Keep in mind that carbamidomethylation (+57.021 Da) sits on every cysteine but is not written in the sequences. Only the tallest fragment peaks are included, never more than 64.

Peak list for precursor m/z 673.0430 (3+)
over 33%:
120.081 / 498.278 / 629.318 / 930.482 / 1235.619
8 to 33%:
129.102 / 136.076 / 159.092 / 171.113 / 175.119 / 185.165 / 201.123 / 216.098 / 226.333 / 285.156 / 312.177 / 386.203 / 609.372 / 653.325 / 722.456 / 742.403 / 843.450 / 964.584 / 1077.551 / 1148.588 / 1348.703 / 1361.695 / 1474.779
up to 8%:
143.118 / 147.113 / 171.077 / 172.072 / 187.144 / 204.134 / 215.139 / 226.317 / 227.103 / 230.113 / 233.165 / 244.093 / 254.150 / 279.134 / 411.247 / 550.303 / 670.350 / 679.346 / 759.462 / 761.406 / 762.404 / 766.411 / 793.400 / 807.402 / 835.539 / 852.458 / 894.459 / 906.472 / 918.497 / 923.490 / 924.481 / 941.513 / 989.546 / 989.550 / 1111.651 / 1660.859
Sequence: RLPLEILEFVQEAM[Oxidation]KGK (prob. 0.99)
Formula: C91H153N23O26S
Monoisotopic mass: 2016.1078 Da
Backbone bonds with an ion: 11 of 16
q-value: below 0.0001
Species: Rattus norvegicus
Residues whose order the peaks leave open: R1-E5, A13-M14
Annotated peaks: immonium F 120.081, y1-H2O 129.102, y1 147.113, b3-H2O++ 175.119, y2 204.134, y5 550.303, b5 609.372, y6 679.346, b6 722.456, y7 807.402, b7 835.539, b14++ 843.450, y8 906.472, b8 964.584, y9-CH4SO 989.546, b9 1111.651
Probably co-isolated: LGNTQGVISAFSTIMSVHR [z=3] - b2 171.113, b3 285.156, y2 312.177, b4 386.203, y3 411.247, y4 498.278, y5 629.318, b7 670.350, y6 742.403, y8 930.482, y9 1077.551, y10 1148.588, y11 1235.619, y12 1348.703

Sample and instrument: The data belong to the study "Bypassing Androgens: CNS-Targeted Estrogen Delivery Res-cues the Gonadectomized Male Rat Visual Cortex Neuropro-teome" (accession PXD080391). Taxon: Rattus norvegicus. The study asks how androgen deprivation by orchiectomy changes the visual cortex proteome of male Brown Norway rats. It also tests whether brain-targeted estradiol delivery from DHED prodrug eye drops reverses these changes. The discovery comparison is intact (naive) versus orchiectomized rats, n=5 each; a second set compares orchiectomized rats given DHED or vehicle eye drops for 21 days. Experimental condition: strain: Brown Norway; material: visual cortex; treatment: orchiectomy. The proteins had been digested by trypsin. Spectra from Orbitrap Exploris 480.